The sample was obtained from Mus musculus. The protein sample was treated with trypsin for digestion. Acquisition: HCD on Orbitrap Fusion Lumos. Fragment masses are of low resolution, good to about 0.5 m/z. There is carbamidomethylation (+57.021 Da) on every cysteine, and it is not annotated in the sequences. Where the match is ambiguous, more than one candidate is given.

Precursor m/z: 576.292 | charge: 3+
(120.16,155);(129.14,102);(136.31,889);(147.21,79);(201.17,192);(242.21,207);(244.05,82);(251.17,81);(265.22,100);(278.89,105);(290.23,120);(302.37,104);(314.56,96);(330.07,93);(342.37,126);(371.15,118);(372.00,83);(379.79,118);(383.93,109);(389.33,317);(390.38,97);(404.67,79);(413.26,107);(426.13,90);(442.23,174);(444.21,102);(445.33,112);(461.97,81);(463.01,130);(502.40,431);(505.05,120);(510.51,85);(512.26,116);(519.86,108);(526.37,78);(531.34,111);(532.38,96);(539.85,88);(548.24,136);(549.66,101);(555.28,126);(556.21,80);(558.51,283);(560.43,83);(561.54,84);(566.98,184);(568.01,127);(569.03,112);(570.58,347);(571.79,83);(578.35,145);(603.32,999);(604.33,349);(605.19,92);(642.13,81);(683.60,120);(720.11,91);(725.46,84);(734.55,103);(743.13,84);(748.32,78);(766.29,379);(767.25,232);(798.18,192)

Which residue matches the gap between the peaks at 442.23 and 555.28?
The gap equals 113.05 and corresponds to leucine or isoleucine (L/I), which has a residue mass of 113.08.

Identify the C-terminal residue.
Arginine [R].

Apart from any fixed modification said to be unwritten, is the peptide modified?
No reportable modification.

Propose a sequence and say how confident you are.
  LQEALQDYYTLVDR, 99%

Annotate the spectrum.
603.32 y5, 136.31 imm Y, 502.40 y4, 766.29 y6, 604.33 y5 13C, 570.58 precursor-H2O+++, 389.33 y3, 767.25 y6 13C, 242.21 b2, 442.23 b4, 555.28 b5, 290.23 y2, 371.15 b3, 390.38 y3 13C, 748.32 y6-H2O

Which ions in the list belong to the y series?
y2, y3, y4, y5 and y6.